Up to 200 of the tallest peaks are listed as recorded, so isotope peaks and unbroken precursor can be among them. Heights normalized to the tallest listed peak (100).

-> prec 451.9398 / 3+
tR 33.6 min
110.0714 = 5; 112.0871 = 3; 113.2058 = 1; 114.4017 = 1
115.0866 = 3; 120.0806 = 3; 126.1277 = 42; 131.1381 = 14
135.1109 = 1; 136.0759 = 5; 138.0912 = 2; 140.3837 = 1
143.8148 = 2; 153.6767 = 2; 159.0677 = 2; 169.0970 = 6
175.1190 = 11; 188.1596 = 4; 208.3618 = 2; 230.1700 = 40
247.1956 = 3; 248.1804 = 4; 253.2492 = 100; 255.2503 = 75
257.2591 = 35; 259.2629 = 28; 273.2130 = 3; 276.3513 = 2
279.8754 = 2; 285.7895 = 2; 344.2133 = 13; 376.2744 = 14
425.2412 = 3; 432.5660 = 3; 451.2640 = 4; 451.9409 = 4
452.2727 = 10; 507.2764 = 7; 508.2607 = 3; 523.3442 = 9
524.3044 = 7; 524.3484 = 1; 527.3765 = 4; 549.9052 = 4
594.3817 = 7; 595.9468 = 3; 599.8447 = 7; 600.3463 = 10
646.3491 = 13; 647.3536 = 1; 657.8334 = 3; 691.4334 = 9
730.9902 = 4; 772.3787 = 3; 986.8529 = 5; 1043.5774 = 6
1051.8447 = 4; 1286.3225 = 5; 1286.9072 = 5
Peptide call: [+229.1629]-NYRPAFK[+229.1629] (99%)
PTMs: a TMT 6/10/11-plex tag on the N-terminus and a TMT 6/10/11-plex tag on K7
Share of listed intensity explained: 32%
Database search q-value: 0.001
Protein match: Electron transfer flavoprotein-ubiquinone oxidoreductase (KIW84_057980, A0A9D5ANE3)
Species: Pisum sativum
Measured neutral mass: 1352.798 Da
Matched peaks:
376.27 y1
523.34 y2
594.38 y3
691.43 y4
344.21 b1
507.28 b2
646.35 b3-17
451.94 p^3
112.09 immonium R-17
120.08 immonium F
136.08 immonium Y
230.17 whole tag
126.13 tag reporter
131.14 tag reporter
524.35 y2 isotope
647.35 b3-17 isotope

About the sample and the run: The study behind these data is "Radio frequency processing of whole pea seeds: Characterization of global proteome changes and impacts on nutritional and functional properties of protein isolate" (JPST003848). The material is from Lathyrus oleraceus subsp. oleraceus. Sample conditions: material: seed protein isolate. The proteins had been digested by trypsin. Instrument | Q Exactive.